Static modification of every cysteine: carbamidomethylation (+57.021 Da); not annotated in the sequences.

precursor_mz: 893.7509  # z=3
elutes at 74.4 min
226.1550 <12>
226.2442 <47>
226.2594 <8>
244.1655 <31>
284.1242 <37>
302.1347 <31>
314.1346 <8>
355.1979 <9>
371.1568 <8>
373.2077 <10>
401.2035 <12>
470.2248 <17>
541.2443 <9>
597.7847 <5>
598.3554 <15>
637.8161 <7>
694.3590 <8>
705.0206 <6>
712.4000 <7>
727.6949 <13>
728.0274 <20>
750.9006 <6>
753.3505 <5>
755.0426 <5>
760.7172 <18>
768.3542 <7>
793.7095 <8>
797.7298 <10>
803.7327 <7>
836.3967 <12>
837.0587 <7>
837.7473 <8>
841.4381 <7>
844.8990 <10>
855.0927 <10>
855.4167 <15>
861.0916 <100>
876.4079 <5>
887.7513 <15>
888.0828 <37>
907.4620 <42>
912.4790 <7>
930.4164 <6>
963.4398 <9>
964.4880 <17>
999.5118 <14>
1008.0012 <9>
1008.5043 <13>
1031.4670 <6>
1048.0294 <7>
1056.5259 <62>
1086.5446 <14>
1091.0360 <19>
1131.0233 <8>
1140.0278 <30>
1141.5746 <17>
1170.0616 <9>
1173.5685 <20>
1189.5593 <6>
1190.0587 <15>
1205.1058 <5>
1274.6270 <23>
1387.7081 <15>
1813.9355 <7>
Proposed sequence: ATEVS(+79.97)PSNPTDILTSSSAENPKEPK
Match confidence: high
Elemental formula: C109H180N29O47P; Monoisotopic mass: 2678.2324 Da; Precursor mass error: -0.6 ppm; Matched intensity: 72%; Backbone bonds with an ion: 19 of 24; Measured neutral mass: 2678.231 Da; Order not fixed by the main ion series: A1-T2, P9-D11, P21-K22, P24-K25
Fragment ions: 244.1655 y2 | 373.2077 y3 | 598.3554 y5 | 712.4000 y6 | 841.4381 y7 | 912.4790 y8 | 999.5118 y9 | 1086.5446 y10 | 1173.5685 y11 | 1274.6270 y12 | 637.8161 y12^2 | 1387.7081 y13 | 694.3590 y13^2 | 750.9006 y14^2 | 1813.9355 y17 | 907.4620 y17^2 | 964.4880 y18^2 | 1008.0012 y19^2 | 1056.5259 y20^2 | 1140.0278 y21^2 | 1189.5593 y22^2 | 836.3967 y23^3 | 302.1347 b3 | 401.2035 b4 | 226.1550 y2-H2O | 355.1979 y3-H2O | 1091.0360 y21-H3PO4^2 | 1131.0233 y21-H2O^2 | 284.1242 b3-H2O | 470.2248 b5-H3PO4 | 768.3542 b8-H3PO4 | 861.0916 prec-H3PO4^3 | 887.7513 prec-H2O^3 | 888.0828 prec-NH3^3 | 314.1346 PTD internal | 1008.5043 y19^2+i | 1190.0587 y22^2+i

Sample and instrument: Source species: Arabidopsis thaliana. The protein sample was treated with trypsin for digestion. Spectra were recorded on Q Exactive using HCD fragmentation.